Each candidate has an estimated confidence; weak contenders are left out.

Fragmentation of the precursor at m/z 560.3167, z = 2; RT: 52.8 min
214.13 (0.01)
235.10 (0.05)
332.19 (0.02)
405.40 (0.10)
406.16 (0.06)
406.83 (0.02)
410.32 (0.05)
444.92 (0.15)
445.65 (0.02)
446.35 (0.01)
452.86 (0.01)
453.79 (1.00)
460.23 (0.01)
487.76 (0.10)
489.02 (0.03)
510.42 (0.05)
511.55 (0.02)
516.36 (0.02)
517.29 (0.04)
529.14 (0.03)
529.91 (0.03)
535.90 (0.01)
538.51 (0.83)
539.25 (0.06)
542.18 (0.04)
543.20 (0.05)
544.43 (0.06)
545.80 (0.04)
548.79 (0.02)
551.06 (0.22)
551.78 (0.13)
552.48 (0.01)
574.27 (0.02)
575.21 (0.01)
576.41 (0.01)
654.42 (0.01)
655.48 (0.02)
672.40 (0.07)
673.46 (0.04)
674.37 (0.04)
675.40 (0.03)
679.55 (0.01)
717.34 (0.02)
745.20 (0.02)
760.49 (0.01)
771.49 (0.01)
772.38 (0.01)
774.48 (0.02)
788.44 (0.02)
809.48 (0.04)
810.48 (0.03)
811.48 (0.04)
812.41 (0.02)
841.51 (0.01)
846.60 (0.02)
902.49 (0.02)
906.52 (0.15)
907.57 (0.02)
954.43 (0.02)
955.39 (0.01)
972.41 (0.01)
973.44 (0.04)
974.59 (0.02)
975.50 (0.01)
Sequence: [Carbamyl]-GIPHQVLNAK (80%)
Measured neutral mass: 1118.619 Da
Identified fragments: 332.19 y3 | 405.40 y7++ | 453.79 y8++ | 487.76 b9++ | 510.42 y9++ | 544.43 y5 | 551.06 p-H2O++ | 672.40 y6 | 673.46 y6 isotope | 675.40 b6 | 788.44 b7 | 809.48 y7 | 810.48 y7 isotope | 906.52 y8 | 907.57 y8 isotope | 973.44 b9 | 974.59 b9 isotope

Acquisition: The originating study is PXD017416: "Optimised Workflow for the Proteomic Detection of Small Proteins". The sample originates from Bacillus subtilis subsp. subtilis str. 168. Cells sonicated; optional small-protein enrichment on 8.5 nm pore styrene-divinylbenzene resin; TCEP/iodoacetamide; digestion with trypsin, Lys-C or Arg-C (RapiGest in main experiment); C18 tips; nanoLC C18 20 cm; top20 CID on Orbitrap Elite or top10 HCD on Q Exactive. Sample conditions: strain: 168 trp+; material: cells; extract: Lys-C digest; method: LTQ Orbitrap Elite, CID. enzyme=trypsin. Fragmentation technique: CID. Fragment tolerance: 0.5 m/z.